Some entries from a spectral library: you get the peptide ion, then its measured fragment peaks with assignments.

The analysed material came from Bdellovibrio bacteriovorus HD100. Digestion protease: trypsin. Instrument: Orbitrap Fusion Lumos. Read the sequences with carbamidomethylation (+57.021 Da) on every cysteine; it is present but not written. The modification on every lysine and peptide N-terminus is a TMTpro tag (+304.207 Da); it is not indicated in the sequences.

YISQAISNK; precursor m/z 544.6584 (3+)
110.07 26
216.10 6 int(SQ)
226.82 21
230.17 8
291.18 9
305.21 20 whole tag
308.69 7
322.69 12
323.22 8
325.69 28
334.21 7
334.70 10
358.21 12
388.29 19
389.72 10
434.25 8
440.28 8 a1
451.32 51 y1
468.28 83 b1
507.31 13
532.77 7
533.27 9
548.33 8 y2-17
564.41 6
565.36 34 y2
581.36 62 b2
592.36 11
635.37 12 y3-17
650.38 51 b3-18
652.39 100 y3
668.39 30 b3
685.42 7
760.45 6
765.48 13 y4
768.46 8 a4
778.44 13 b4-18
796.45 47 b4
836.52 7 y5
839.49 9 a5
867.49 61 b5
Confidence: firm, 99%